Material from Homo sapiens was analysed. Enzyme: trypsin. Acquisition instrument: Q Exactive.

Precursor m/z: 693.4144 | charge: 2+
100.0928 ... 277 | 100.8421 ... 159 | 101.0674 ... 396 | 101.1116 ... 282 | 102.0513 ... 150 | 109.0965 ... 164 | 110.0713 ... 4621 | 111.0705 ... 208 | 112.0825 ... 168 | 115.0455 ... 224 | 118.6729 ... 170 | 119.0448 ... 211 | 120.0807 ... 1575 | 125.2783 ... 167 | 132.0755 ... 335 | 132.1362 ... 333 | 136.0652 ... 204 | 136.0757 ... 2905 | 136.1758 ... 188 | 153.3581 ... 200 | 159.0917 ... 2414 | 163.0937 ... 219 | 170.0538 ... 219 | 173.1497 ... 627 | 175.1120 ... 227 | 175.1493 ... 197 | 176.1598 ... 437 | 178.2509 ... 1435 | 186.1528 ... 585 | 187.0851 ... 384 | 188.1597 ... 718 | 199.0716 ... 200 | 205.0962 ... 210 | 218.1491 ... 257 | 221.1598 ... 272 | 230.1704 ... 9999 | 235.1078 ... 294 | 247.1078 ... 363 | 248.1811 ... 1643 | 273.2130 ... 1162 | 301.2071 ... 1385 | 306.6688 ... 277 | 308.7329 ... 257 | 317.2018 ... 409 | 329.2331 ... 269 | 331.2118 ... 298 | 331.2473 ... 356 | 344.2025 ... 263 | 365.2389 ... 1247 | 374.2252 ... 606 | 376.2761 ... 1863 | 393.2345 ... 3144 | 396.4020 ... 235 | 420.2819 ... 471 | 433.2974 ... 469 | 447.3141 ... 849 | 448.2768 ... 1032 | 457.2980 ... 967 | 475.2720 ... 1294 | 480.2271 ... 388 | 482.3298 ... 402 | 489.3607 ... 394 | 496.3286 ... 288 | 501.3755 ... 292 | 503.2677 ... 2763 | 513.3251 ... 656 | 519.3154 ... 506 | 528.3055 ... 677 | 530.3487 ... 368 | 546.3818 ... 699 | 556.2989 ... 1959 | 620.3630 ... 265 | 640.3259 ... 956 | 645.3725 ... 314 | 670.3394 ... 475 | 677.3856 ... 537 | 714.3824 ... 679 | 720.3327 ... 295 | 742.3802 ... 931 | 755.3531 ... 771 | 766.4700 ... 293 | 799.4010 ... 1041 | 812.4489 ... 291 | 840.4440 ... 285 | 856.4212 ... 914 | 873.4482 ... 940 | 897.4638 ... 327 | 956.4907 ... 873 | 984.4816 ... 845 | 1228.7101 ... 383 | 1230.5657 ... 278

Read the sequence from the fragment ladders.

The precursor sits at m/z 693.4144 with charge 2+, so the neutral mass is 1384.814 Da.

y series, C-terminal residue first, counted from water plus a proton (19.018):
y1 376.2761: +357.2583 = K(+229.16)
y2 489.3607: +113.0846 = L/I
y3 546.3818: +57.0211 = G
y5 766.4700: +220.0882 = a gap, perhaps G + Y
Subtract the last y ion from the whole peptide (MH+): 619.35 = an open gap

From a start of one proton (1.007), the b ions read from the N-terminal end:
b1 301.2071: +300.1998 = A with the terminal +229.16
b2 448.2768: +147.0697 = F
b3 519.3154: +71.0386 = A
b4 620.3630: +101.0476 = T
b5 677.3856: +57.0226 = G
b6 840.4440: +163.0584 = Y
b7 897.4638: +57.0198 = G
From: last b ion; to: whole peptide (MH+ - H2O); difference: 470.35 = a gap, perhaps K(+229.16) + L/I

With a calculated mass of 1384.812 Da, [TMT6plex]-AFATGYGLK[TMT6plex] is the matched peptide. The ladders do not distinguish L from I.

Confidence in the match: high, 99%
Marked peaks: tag ion (230.1704) | imm(Y) (136.0757) | y1 (376.2761) | imm(F) (120.0807) | b1 (301.2071) | a1 (273.2130) | b2 (448.2768) | y3 (546.3818) | b5 (677.3856) | b3 (519.3154) | a2 (420.2819) | y2 (489.3607) | b7 (897.4638) | y5 (766.4700) | a6 (812.4489) | b6 (840.4440) | b4 (620.3630)